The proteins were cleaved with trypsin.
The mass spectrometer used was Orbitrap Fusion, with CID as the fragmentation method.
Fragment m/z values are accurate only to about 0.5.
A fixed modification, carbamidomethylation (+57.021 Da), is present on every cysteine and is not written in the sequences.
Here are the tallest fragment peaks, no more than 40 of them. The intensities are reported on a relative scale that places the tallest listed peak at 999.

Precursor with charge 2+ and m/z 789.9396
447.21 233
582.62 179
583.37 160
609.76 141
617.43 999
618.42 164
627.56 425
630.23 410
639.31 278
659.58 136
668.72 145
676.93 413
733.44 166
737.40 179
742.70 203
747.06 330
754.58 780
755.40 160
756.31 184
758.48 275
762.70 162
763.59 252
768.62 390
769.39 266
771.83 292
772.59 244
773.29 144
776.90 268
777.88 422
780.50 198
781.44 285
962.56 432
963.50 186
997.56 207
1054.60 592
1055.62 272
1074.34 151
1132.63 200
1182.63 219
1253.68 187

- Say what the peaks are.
  447.21 y4 | 617.43 y6 +GL | 754.58 y7 +H | 997.56 y9 +GW | 1054.60 y10 +G | 1182.63 y11 +Q | 1253.68 y12 +A | 627.56 y12++ | 676.93 y13++ +V | 733.44 y14++ +L | 639.31 b7 | 962.56 b9 +WH | 1132.63 b11 +GL | 737.40 y7-NH3 | 618.42 y6 isotope | 755.40 y7 isotope | 963.50 b9 isotope | 1055.62 y10 isotope

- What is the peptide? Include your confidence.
  LLVAQGGWHGLGNTR (near certain, 99%)

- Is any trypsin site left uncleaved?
  The peptide contains none.

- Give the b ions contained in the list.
  b7, b9 and b11.

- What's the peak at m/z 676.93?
  m/z 676.93 is due to y13++, that is, the last 13 residues (VAQGGWHGLGNTR), charge 2+.